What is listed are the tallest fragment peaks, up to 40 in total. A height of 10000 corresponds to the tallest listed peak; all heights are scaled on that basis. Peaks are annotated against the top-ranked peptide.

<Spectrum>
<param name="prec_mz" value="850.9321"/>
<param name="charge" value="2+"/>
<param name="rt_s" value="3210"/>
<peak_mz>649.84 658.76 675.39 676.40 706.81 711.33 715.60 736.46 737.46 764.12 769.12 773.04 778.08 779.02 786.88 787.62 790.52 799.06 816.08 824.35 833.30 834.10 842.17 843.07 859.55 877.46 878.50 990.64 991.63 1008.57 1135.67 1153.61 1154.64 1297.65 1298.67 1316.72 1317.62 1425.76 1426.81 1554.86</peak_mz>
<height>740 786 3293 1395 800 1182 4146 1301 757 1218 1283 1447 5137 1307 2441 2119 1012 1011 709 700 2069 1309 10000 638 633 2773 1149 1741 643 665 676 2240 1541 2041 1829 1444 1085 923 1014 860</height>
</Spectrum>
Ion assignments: y10++ = 658.76, y5 = 675.39, y5 M+1 = 676.40, b6 = 711.33, y11++ = 715.60, y12-H2O++ = 764.12, y12++ = 773.04, b13++ = 778.08, y6 = 790.52, b7 = 824.35, precursor-H2O++ = 842.17, y7-H2O = 859.55, y7 = 877.46, y7 M+1 = 878.50, y8 = 990.64, y8 M+1 = 991.63, b9-H2O = 1008.57, y9-H2O = 1135.67, y9 = 1153.61, y9 M+1 = 1154.64, b11 = 1297.65, y10 = 1316.72, y10 M+1 = 1317.62, b12 = 1425.76, b12 M+1 = 1426.81, b13 = 1554.86
Suggested sequence: GVDIYYISDRDKEK, 99%
Precursor error: +4.7 ppm
Matched intensity: 73%
Bond coverage: 11 of 13
Source protein: 5'-nucleotidase, lipoprotein e(P4) family protein (NWMN_0249, A0A0H3K5Z1)
Position in protein: 155-168
Taxon: Staphylococcus aureus
Residues the ladder does not order: G1-V2, R10-D11

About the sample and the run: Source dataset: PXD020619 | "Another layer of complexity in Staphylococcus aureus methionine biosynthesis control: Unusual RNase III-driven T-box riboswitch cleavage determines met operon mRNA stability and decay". The sample under study is from Staphylococcus aureus subsp. aureus str. Newman. Conditions of this sample: strain: Newman; material: cells; medium: chemically defined medium without methionine; treatment: methionine addition after methionine deprivation; dose: 10 mM methionine; time: 240 min after methionine addition; method: Orbitrap Elite, label-free. Enzyme: trypsin. Fragmentation used: CID. The fragment scans are low resolution (about ±0.5 m/z).